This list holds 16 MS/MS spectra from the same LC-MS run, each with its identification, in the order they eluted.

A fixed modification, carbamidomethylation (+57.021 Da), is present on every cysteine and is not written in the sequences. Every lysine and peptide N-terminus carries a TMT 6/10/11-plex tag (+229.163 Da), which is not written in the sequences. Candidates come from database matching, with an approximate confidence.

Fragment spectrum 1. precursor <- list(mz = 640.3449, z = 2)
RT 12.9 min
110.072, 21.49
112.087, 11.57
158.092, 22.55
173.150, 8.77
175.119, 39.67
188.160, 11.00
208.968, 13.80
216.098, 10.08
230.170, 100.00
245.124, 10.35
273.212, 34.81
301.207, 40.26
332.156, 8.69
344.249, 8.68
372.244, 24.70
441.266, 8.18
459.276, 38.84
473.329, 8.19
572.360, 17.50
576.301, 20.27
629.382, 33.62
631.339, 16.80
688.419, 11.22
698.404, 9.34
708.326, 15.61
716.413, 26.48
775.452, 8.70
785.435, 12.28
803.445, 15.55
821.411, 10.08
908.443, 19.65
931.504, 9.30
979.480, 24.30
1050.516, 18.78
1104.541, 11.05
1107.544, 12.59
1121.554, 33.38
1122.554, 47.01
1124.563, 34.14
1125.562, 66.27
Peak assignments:
230.17,cleaved tag
301.21,b1+
175.12,y1+
459.28,b3+
273.21,a1+
629.38,b5+
716.41,b6+
372.24,b2+
979.48,y10+
158.09,y1-NH3+
908.44,y9+
572.36,b4+
631.34,p-H2O++
708.33,y7+
803.45,b7+
785.44,b7-H2O+
112.09,Imm-R-NH3
688.42,a6+
245.12,y2-NH3+
216.10,SQ internal
821.41,y8+
698.40,b6-H2O+
931.50,b8+
775.45,a7+
332.16,y3-NH3+
344.25,a2+
441.27,b3-H2O+
First choice: AASLGSSQSSR, probability 0.99
Modifications: only the fixed ones | Mass error: +1.7 ppm | Matched intensity: 66% | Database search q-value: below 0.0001 | Order not fixed by the main ion series: none

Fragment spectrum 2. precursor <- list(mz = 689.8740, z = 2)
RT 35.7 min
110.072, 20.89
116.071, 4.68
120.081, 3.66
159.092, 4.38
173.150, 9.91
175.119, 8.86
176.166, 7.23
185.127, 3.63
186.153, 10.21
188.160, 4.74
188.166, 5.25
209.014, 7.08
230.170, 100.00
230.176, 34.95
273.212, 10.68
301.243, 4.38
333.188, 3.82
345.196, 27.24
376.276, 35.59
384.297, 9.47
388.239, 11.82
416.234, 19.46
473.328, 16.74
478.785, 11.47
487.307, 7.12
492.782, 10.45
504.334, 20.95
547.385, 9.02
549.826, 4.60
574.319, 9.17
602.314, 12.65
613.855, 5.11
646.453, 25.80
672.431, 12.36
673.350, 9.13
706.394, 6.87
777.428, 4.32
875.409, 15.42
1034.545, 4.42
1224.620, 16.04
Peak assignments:
230.17,cleaved tag
376.28,y1+
345.20,b1+
504.33,y2+
416.23,b2+
875.41,b6+
602.31,b3+
388.24,a2+
574.32,a3+
673.35,b4+
487.31,y2-NH3+
706.39,y4+
1034.55,y7+
159.09,Imm-W
777.43,y5+
First choice: DAWASDQK, probability 0.99
Modifications: only the fixed ones | Mass error: +2.9 ppm | Matched intensity: 53% | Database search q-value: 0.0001 | Order not fixed by the main ion series: S5-D6

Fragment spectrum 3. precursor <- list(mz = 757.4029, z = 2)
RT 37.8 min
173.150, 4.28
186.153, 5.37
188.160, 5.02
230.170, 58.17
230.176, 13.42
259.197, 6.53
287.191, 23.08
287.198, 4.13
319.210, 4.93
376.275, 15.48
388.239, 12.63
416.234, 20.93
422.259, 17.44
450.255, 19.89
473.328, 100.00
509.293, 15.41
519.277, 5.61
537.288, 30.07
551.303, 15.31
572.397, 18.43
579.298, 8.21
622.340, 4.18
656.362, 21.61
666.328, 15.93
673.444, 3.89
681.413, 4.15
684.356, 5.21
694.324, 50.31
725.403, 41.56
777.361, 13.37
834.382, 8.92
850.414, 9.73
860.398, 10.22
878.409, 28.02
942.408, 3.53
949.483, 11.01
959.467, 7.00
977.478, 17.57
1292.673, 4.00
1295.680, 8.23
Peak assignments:
473.33,y2+
230.17,cleaved tag
694.32,b4+
725.40,p-CH4SO++
878.41,b6-CH4SO+
287.19,b1+
416.23,b2+
572.40,y3+
977.48,b7-CH4SO+
666.33,a4+
376.28,y1+
551.30,a3+
777.36,b5-CH4SO+
388.24,a2+
579.30,b3+
259.20,a1+
673.44,y4+
942.41,b6+
First choice: GEYDM(+15.99)TVPK, probability 0.99
Modifications: oxidation on M5 | Mass error: +0.8 ppm | Matched intensity: 67% | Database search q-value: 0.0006 | Order not fixed by the main ion series: none

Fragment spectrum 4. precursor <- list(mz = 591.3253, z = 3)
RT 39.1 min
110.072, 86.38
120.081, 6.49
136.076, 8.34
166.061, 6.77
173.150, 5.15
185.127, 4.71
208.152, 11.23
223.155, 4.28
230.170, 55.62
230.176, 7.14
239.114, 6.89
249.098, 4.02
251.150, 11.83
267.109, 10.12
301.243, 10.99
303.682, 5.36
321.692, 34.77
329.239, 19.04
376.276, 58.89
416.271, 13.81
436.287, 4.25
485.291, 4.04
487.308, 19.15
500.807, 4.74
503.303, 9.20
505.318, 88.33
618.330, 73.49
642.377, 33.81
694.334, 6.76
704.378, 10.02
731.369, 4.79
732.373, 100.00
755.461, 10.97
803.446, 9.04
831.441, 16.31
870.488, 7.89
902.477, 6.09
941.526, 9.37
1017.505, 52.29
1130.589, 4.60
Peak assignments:
732.37,b5+
505.32,y2+
110.07,Imm-H
618.33,b4+
376.28,y1+
230.17,cleaved tag
1017.51,b8+
321.69,y3++
642.38,y3+
487.31,y2-H2O+
329.24,b1+
831.44,b6+
416.27,b2+
251.15,LH internal
301.24,a1+
755.46,y4+
267.11,HE internal
704.38,a5+
941.53,y6+
503.30,b3+
803.45,a6+
870.49,y5+
239.11,HE-CO internal
902.48,b7+
1130.59,b9+
223.16,LH-CO internal
485.29,b3-H2O+
249.10,HE-H2O internal
First choice: VSSDNVADLHEK, probability 0.99
Modifications: only the fixed ones | Mass error: +1.3 ppm | Matched intensity: 91% | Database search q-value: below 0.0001 | Order not fixed by the main ion series: none

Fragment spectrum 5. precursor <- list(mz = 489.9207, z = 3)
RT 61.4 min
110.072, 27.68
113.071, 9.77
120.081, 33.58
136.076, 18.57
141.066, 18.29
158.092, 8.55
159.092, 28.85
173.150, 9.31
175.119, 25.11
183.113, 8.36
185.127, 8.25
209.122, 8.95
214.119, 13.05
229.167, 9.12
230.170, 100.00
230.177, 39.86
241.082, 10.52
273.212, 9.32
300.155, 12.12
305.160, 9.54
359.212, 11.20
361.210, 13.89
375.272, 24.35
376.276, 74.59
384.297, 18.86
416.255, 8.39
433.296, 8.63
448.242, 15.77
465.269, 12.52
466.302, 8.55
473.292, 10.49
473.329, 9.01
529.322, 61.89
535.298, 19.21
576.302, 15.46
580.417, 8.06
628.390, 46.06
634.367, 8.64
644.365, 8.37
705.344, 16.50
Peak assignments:
230.17,cleaved tag
120.08,Imm-F
175.12,y1+
535.30,y4+
705.34,b4+
448.24,b2+
576.30,b3+
361.21,b1+
305.16,y2-NH3+
634.37,y5+
158.09,y1-NH3+
First choice: MSQEEVNVFR, probability 0.99
Modifications: only the fixed ones | Mass error: +0.8 ppm | Matched intensity: 33% | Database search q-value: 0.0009 | Order not fixed by the main ion series: N7-F9

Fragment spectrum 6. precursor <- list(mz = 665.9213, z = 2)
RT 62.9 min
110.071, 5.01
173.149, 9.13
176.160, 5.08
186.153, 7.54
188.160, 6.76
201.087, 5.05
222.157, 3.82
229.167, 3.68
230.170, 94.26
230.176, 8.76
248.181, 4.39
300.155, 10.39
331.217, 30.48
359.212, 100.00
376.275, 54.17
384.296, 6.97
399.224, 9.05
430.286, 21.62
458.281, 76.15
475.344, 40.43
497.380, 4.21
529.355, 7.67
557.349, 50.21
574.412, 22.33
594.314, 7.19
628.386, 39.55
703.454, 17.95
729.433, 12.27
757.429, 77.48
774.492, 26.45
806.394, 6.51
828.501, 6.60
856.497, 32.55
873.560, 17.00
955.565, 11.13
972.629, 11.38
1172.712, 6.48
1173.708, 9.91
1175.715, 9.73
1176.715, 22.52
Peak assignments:
359.21,b1+
230.17,cleaved tag
757.43,b5+
458.28,b2+
376.28,y1+
557.35,b3+
475.34,y2+
628.39,b4+
856.50,b6+
331.22,a1+
774.49,y5+
574.41,y3+
430.29,a2+
703.45,y4+
873.56,y6+
729.43,a5+
972.63,y7+
955.57,b7+
300.16,VAE internal
399.22,VVAE internal
529.36,a3+
828.50,a6+
201.09,AE internal
First choice: EVVAEVVK, probability 0.99
Modifications: only the fixed ones | Mass error: +0.5 ppm | Matched intensity: 86% | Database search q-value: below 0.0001 | Order not fixed by the main ion series: none

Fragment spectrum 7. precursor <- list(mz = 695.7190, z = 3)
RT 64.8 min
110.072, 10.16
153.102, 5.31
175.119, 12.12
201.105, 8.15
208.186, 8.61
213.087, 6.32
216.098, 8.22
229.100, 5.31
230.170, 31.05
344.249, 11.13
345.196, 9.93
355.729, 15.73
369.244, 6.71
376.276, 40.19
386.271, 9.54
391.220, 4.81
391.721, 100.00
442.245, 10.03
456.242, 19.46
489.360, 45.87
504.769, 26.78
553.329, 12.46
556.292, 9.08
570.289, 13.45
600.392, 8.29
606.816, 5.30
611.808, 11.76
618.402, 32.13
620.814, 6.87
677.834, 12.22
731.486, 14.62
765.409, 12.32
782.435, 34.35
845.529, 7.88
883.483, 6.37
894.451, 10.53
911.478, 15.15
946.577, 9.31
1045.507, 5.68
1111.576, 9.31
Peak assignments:
391.72,b5++
489.36,y2+
376.28,y1+
782.44,b5+
618.40,y3+
230.17,cleaved tag
504.77,b7++
456.24,b6++
911.48,b6+
731.49,y4+
570.29,b8++
553.33,b3-NH3+
765.41,b5-NH3+
677.83,b10++
611.81,b9-H2O++
894.45,b6-NH3+
386.27,b1+
946.58,y6+
600.39,y3-H2O+
216.10,TN internal
201.11,PM-CO internal
845.53,y5+
620.81,b9++
883.48,a6+
213.09,PD internal
229.10,PM internal
First choice: RPSPDEPMTNLELK, probability 0.99
Modifications: only the fixed ones | Mass error: +0.5 ppm | Matched intensity: 80% | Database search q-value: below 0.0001 | Order not fixed by the main ion series: P2-D5

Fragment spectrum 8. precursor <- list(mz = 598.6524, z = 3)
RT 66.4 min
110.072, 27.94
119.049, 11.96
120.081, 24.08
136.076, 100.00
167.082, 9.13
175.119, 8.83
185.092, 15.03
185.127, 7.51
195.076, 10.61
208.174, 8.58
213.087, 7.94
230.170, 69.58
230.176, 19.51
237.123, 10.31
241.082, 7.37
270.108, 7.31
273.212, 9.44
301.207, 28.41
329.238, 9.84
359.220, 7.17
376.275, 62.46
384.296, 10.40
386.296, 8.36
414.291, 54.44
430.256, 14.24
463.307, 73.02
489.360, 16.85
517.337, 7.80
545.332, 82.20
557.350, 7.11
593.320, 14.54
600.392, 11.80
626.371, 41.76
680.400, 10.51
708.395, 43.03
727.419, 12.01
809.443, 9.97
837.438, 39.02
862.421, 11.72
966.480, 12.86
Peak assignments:
136.08,Imm-Y
545.33,b3+
463.31,y2+
230.17,cleaved tag
376.28,y1+
414.29,b2+
708.40,b4+
626.37,y3+
837.44,b5+
301.21,b1+
966.48,b6+
727.42,y4+
680.40,a4+
809.44,a5+
273.21,a1+
386.30,a2+
517.34,a3+
First choice: AIMYEETTYSK, probability 0.99
Modifications: only the fixed ones | Mass error: +1.7 ppm | Matched intensity: 70% | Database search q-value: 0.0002 | Order not fixed by the main ion series: none

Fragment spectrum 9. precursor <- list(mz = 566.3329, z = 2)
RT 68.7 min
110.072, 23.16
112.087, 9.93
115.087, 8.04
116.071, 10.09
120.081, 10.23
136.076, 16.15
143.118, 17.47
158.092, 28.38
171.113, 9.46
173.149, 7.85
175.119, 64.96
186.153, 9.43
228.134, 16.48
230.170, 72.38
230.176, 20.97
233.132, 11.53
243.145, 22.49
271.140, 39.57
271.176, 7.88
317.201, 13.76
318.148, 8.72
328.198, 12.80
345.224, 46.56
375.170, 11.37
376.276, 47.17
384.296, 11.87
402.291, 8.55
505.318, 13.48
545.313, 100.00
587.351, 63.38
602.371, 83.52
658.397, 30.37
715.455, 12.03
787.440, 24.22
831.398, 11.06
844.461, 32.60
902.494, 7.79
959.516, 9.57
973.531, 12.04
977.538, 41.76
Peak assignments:
545.31,b3+
230.17,cleaved tag
175.12,y1+
587.35,y5+
345.22,y3+
844.46,b6+
658.40,b4+
158.09,y1-NH3+
787.44,b5+
143.12,GL-CO internal
317.20,b1+
328.20,y3-NH3+
112.09,Imm-R-NH3
171.11,GL internal
402.29,a2+
271.18,y2-NH3+
First choice: SLDLEGLR, probability 0.99
Modifications: only the fixed ones | Mass error: +1.3 ppm | Matched intensity: 54% | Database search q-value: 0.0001 | Order not fixed by the main ion series: L2-D3

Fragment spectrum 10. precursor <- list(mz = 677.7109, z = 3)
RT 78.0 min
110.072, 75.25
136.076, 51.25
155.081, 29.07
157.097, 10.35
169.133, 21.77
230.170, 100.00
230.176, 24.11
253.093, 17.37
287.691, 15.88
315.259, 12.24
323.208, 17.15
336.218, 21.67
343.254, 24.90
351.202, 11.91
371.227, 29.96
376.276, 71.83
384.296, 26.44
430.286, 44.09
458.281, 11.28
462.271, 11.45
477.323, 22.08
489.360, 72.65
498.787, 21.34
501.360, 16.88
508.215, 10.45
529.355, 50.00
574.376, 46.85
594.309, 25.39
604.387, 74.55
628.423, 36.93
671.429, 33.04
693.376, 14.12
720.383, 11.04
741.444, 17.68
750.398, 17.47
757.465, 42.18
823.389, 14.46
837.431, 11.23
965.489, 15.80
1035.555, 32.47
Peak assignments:
230.17,cleaved tag
110.07,Imm-H
604.39,y3+
489.36,y2+
376.28,y1+
136.08,Imm-Y
529.36,b3+
430.29,b2+
757.47,b5+
628.42,b4+
1035.56,b7+
371.23,y4++
155.08,PG internal
343.25,b1+
498.79,y7++
741.44,y4+
253.09,HD internal
501.36,a3+
315.26,a1+
508.22,PGTHD internal
First choice: LSVVEYDPGTHDLK, probability 0.99
Modifications: only the fixed ones | Mass error: +0.9 ppm | Matched intensity: 68% | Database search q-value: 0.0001 | Order not fixed by the main ion series: Y6-D7, P8-T10

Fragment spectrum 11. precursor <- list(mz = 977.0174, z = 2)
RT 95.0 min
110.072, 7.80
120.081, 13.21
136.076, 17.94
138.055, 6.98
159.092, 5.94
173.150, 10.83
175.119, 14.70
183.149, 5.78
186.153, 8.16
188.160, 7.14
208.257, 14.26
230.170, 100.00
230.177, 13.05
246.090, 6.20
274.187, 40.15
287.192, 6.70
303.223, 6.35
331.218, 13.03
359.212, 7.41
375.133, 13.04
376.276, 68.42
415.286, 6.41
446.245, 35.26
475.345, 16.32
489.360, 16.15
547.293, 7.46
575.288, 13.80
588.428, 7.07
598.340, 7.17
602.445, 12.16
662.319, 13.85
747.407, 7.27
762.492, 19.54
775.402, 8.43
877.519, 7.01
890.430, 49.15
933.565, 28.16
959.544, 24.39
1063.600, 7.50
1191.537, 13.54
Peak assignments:
230.17,cleaved tag
376.28,y1+
890.43,b6+
446.25,b2+
762.49,y5+
475.35,y2+
662.32,b4+
575.29,b3+
1191.54,b8+
331.22,b1+
775.40,b5+
1063.60,y7+
547.29,a3+
747.41,a5+
588.43,y3+
877.52,y6+
303.22,a1+
159.09,Imm-W
First choice: TDESLDWDSSLVK, probability 0.99
Modifications: only the fixed ones | Mass error: +3.0 ppm | Matched intensity: 58% | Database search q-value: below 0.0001 | Order not fixed by the main ion series: none

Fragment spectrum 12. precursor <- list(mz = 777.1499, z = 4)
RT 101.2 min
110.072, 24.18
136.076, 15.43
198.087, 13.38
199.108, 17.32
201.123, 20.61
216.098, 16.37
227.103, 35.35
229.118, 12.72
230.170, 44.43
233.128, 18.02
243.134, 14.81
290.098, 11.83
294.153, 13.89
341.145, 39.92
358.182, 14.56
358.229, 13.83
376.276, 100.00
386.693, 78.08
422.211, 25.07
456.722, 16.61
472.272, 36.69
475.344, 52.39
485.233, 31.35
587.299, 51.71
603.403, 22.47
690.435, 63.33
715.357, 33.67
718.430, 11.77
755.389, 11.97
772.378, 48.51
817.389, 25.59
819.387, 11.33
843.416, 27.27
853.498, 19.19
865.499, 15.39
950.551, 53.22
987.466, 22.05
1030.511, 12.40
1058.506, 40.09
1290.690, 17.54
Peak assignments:
376.28,y1+
690.44,y4+
950.55,y6+
475.34,y2+
587.30,b4+
772.38,b6+
230.17,cleaved tag
1058.51,b10+
341.15,PEN internal
472.27,b3+
227.10,PE internal
715.36,b5+
843.42,b7+
603.40,y3+
987.47,b9+
201.12,LS internal
853.50,y5+
1290.69,y9+
199.11,PE-CO internal
216.10,SQ internal
136.08,Imm-Y
243.13,LE internal
358.23,b2+
198.09,SQ-H2O internal
229.12,DL internal
1030.51,a10+
290.10,SSD internal
First choice: GANDQGASGALSSDLELPENPYSQVK, probability 0.99
Modifications: only the fixed ones | Mass error: +1.2 ppm | Matched intensity: 74% | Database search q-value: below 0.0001 | Order not fixed by the main ion series: G1-A2, S8-G9, L11-L17, P18-N20

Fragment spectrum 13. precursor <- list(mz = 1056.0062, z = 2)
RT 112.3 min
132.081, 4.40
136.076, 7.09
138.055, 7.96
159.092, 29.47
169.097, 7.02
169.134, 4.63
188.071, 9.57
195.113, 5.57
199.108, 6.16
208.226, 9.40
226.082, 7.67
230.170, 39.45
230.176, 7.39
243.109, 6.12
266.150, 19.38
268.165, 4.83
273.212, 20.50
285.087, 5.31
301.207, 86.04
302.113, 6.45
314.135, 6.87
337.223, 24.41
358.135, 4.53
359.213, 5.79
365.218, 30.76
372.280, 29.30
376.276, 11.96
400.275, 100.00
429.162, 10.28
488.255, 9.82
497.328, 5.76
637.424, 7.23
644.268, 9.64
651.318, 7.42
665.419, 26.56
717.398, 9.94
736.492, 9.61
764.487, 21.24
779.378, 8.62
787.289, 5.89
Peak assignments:
400.28,b2+
301.21,b1+
230.17,cleaved tag
365.22,VPPA internal
159.09,Imm-W
372.28,a2+
665.42,b5+
764.49,b6+
273.21,a1+
266.15,PPA internal
429.16,PTDD internal
736.49,a6+
637.42,a5+
169.10,PA internal
314.14,PTD internal
302.11,y2-NH3+
199.11,PT internal
243.11,NQ internal
497.33,b3+
195.11,PP internal
268.17,PAV internal
358.14,DNQ internal
First choice: AVPPAVPTDDGWDNQNW, probability 0.90
Modifications: only the fixed ones | Mass error: +0.9 ppm | Matched intensity: 75% | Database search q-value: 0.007 | Order not fixed by the main ion series: P4-A5, P7-W17

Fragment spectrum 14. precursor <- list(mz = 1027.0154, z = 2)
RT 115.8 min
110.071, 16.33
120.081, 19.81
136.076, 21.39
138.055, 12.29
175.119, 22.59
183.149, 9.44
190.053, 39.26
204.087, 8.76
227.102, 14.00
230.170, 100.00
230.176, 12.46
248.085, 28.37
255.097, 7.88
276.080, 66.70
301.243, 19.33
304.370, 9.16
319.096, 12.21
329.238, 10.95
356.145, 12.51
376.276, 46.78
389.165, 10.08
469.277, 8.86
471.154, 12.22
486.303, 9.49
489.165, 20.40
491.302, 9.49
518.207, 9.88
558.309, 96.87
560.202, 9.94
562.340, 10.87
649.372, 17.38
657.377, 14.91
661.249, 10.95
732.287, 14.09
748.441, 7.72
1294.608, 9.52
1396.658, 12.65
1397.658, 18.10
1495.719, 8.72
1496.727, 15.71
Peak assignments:
230.17,cleaved tag
558.31,b3+
175.12,y1+
136.08,Imm-Y
120.08,Imm-F
301.24,a1+
1397.66,y11+ 13C
1496.73,y12+ 13C
657.38,b4+
1396.66,y11+
356.15,PEE internal
329.24,b1+
486.30,y4+
469.28,y4-NH3+
1495.72,y12+
First choice: VNDVPEEFMYNPLTR, probability 0.90
Modifications: only the fixed ones | Mass error: -1.3 ppm | Matched intensity: 48% | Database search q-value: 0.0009 | Order not fixed by the main ion series: N2-D3, P5-N11, P12-T14

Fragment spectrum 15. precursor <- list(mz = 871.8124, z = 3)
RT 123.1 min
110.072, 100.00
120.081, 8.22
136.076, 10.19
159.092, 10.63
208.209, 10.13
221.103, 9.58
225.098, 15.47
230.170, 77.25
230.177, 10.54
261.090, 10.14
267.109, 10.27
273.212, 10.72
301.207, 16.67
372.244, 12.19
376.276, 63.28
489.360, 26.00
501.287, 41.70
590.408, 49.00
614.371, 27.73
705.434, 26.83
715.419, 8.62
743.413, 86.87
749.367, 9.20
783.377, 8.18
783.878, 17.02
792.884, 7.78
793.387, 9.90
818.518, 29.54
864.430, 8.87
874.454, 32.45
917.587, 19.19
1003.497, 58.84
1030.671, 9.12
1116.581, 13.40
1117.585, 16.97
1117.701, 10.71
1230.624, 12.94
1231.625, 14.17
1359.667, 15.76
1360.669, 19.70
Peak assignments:
110.07,Imm-H
743.41,b5+
230.17,cleaved tag
376.28,y1+
1003.50,b7+
590.41,y3+
501.29,b3+
874.45,b6+
818.52,y5+
614.37,b4+
705.43,y4+
489.36,y2+
1360.67,b10+ 13C
917.59,y6+
1117.59,b8+ 13C
301.21,b1+
1359.67,b10+
225.10,HS internal
1231.63,b9+ 13C
1116.58,b8+
1230.62,b9+
372.24,b2+
273.21,a1+
1117.70,y8+
267.11,EH internal
261.09,EM internal
1030.67,y7+
715.42,a5+
783.38,b12-H2O++
First choice: AAELEMELNEHSLVIDTLK, probability 0.99
Modifications: only the fixed ones | Mass error: +0.6 ppm | Matched intensity: 88% | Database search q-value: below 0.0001 | Order not fixed by the main ion series: none

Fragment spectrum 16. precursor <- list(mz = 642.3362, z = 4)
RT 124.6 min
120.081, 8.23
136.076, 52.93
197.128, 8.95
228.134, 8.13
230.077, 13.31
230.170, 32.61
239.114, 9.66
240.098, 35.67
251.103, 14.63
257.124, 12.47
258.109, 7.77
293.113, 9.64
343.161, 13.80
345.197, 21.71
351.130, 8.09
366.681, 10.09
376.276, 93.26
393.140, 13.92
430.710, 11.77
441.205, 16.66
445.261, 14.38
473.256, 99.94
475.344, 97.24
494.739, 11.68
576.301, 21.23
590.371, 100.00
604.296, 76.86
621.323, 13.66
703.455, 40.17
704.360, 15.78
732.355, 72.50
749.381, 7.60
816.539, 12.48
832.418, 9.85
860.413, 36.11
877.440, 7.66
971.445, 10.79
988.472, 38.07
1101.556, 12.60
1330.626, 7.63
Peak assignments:
590.37,y3+
473.26,b2+
475.34,y2+
376.28,y1+
604.30,b3+
732.36,b4+
136.08,Imm-Y
703.46,y4+
988.47,b6+
860.41,b5+
240.10,EQ-H2O internal
230.17,cleaved tag
345.20,b1+
576.30,a3+
704.36,a4+
445.26,a2+
393.14,NDY internal
343.16,LND internal
230.08,ND internal
1101.56,b7+
816.54,y5+
257.12,QQ internal
971.45,b6-NH3+
832.42,a5+
293.11,YE internal
228.13,LN internal
258.11,EQ internal
1330.63,b9+
First choice: DQMQQQLNDYEQLLDVK, probability 0.99
Modifications: only the fixed ones | Mass error: +0.3 ppm | Matched intensity: 88% | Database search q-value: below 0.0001 | Order not fixed by the main ion series: N8-D9, Y10-Q12

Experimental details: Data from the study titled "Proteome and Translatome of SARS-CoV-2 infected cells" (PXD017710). The origin of the sample is Homo sapiens. Recorded for this sample: run type: fraction series; material: cells; fraction: 3. Protease used: trypsin. Which instrument and fragmentation? Q Exactive HF and HCD.